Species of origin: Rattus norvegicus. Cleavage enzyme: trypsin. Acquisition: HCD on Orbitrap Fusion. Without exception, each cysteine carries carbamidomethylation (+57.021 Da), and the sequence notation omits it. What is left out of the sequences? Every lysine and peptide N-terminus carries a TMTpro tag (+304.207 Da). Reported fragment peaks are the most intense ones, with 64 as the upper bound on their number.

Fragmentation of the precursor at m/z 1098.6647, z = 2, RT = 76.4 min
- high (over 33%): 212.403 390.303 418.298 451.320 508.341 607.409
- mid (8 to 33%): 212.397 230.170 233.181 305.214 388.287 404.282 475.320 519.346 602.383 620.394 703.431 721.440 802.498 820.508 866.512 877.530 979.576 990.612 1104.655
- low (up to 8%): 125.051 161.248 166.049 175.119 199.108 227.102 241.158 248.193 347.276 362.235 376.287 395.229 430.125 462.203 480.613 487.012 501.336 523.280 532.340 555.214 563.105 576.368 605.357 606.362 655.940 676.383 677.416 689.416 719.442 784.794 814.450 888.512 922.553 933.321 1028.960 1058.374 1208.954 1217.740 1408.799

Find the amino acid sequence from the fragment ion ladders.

A precursor at m/z 1098.6647 with charge 2+ means a neutral mass of 2195.315 Da.

Here is the y series, read from the C-terminus and starting from water plus a proton (19.018):
y1 451.320: +432.302 = K(+304.21)
y2 508.341: +57.021 = G
y3 607.409: +99.068 = V
y ion 922.553: +315.144 = an unread stretch
y ion 979.576: +57.023 = G
The last y ion falls 1216.75 short of MH+, which corresponds to an unread stretch

Reading the b ions from the N-terminus, with a proton (1.007) as the start:
b1 418.298: +417.291 = L/I with the terminal +304.21
b2 519.346: +101.048 = T
b3 620.394: +101.048 = T
b4 721.440: +101.046 = T
b5 820.508: +99.068 = V
b6 877.530: +57.022 = G
b7 990.612: +113.082 = L/I
b8 1104.655: +114.043 = N
b9 1217.740: +113.085 = L/I

That gives LTTTVGLNLG<315.144>VGK; these steps do not settle the rest. L = Leu or Ile.

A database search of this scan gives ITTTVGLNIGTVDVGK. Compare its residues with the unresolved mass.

Gap 315.144 -> TVD (315.143)
Whole peptide: calculated 2195.302 Da, measured 2195.315.

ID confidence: fairly high, 90%
Marked peaks: 451.320 [y1]; 508.341 [y2]; 607.409 [y3]; 922.553 [y6]; 979.576 [y7]; 418.298 [b1]; 519.346 [b2]; 620.394 [b3]; 721.440 [b4]; 820.508 [b5]; 877.530 [b6]; 990.612 [b7]; 1104.655 [b8]; 1217.740 [b9]; 501.336 [b2-H2O]; 602.383 [b3-H2O]; 703.431 [b4-H2O]; 802.498 [b5-H2O]; 390.303 [a1]; 305.214 [tag ion]